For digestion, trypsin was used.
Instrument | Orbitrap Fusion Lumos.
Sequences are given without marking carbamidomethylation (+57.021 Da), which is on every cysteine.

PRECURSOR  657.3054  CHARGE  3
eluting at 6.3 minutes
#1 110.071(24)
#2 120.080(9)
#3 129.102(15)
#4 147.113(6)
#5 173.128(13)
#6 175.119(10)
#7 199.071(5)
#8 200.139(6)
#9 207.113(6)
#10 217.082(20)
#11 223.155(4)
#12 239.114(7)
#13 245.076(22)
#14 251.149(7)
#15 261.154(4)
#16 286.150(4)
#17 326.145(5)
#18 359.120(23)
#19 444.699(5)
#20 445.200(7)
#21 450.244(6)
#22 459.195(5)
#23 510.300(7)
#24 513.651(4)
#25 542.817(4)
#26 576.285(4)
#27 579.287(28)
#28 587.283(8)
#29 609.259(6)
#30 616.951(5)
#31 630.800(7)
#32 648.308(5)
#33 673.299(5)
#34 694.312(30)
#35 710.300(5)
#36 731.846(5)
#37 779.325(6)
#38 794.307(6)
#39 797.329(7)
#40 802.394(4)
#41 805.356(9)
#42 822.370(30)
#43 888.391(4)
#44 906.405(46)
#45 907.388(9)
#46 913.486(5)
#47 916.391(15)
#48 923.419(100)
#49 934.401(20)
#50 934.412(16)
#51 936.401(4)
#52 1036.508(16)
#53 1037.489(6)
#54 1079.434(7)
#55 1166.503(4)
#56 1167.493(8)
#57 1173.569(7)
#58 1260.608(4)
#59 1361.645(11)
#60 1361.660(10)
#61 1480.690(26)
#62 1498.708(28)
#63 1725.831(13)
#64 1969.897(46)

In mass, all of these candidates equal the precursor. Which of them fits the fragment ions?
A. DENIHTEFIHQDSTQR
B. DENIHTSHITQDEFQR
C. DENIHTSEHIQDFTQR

B
Matched b and y ion counts: 10 for A, 20 for B and 13 for C.

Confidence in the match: 0.99
Fragment matches: {"y1": 175.119, "y3": 450.244, "y4": 579.287, "y5": 694.312, "y6": 822.370, "y7": 923.419, "y8": 1036.508, "y9": 1173.569, "y9^2": 587.283, "y10": 1260.608, "y10^2": 630.800, "y11": 1361.645, "y12": 1498.708, "y14": 1725.831, "b2": 245.076, "b3": 359.120, "b5": 609.259, "b6": 710.300, "b7": 797.329, "b8": 934.401, "y2-NH3": 286.150, "y6-NH3": 805.356, "y7-NH3": 906.405, "y12-H2O": 1480.690, "b7-H2O": 779.325, "b8-H2O": 916.391, "b8-NH3^2": 459.195, "a2": 217.082, "prec": 1969.897, "int IH-CO": 223.155, "int HT": 239.114, "int IH": 251.149, "int HTS": 326.145, "Imm-H": 110.071, "Imm-F": 120.080}